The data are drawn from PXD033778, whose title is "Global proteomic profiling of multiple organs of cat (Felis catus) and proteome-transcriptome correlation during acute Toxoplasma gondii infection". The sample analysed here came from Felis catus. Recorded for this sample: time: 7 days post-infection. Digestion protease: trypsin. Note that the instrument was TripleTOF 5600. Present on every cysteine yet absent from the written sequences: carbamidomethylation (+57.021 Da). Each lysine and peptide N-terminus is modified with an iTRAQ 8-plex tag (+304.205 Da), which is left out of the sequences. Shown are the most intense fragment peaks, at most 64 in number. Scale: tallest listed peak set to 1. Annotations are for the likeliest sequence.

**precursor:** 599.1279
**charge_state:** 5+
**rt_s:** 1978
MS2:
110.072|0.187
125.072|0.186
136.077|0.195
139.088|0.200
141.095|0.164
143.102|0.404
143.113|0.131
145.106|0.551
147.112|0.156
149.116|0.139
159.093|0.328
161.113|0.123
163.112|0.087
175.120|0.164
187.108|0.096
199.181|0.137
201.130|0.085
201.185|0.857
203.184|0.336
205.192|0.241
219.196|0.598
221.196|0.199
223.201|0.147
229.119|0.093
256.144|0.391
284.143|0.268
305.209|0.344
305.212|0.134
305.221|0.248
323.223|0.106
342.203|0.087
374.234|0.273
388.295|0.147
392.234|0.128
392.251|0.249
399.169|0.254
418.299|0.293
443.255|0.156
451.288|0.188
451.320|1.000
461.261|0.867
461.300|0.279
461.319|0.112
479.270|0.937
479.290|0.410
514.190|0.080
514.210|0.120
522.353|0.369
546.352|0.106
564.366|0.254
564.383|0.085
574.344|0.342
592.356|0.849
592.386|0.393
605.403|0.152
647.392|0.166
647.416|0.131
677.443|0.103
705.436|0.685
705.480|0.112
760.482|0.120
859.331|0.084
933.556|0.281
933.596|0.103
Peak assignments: 451.320 = y1; 522.353 = y2; 392.251 = b1; 479.270 = b2; 592.356 = b3; 705.436 = b4; 933.556 = b6; 461.261 = b2-H2O; 574.344 = b3-H2O; 451.288 = a2; 564.366 = a3; 677.443 = a4; 342.203 = LLD internal; 514.190 = PWDD internal; 760.482 = LDVK internal; 159.093 = imm W; 305.212 = tag ion
Sequence: SSILLDVKPWDDETDM(ox)AK (probable, 90%)
Modifications: oxidation on M16 | Elemental formula: C111[13C]21H215N30[15N]3O42S | Precursor mass error: -0.3 ppm | Explained intensity: 40% | Bonds covered: 7 of 17 | From protein: Elongation factor 1-beta (EEF1B2, A0ABI7ZC41) | Species: Felis catus | Stretches of unproven order: L5-D6, V7-M16